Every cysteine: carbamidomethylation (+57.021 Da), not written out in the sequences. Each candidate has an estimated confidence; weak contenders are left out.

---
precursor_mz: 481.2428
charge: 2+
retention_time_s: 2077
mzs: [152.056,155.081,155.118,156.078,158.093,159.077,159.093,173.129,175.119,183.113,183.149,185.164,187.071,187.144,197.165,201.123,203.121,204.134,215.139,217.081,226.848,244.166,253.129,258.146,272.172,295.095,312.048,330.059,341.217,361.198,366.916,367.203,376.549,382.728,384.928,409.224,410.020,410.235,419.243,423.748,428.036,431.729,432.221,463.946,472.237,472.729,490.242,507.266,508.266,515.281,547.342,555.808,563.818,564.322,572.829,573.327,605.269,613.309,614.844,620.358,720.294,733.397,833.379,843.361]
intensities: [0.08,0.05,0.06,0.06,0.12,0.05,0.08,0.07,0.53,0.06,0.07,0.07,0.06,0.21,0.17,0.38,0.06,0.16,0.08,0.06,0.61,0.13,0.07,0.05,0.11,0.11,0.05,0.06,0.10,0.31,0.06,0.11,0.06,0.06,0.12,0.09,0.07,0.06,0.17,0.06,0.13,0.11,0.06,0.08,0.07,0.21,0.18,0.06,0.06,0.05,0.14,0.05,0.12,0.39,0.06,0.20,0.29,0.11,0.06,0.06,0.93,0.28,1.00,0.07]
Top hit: KLDDEWR (99%)
PTMs: none
Theoretical neutral mass: 960.4665 Da
Mass error: +4.7 ppm
Cleavages seen: 6 of 6
From protein: tRNA/tmRNA (uracil-C(5))-methyltransferase (trmA, Q8X723)
Protein's organism: Escherichia coli
Neutral mass: 960.471 Da
Order taken from the database: none
Fragment ions: [(158.093, "y1-NH3"), (159.093, "imm W"), (175.119, "y1"), (361.198, "y2"), (472.237, "b4"), (472.729, "parent-NH3^2+"), (490.242, "y3"), (605.269, "y4"), (720.294, "y5"), (833.379, "y6")]

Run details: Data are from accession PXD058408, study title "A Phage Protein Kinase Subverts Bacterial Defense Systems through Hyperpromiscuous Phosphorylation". Material from Escherichia coli was analysed. Sample details: material: cells. Digested with trypsin. Which fragmentation method? HCD.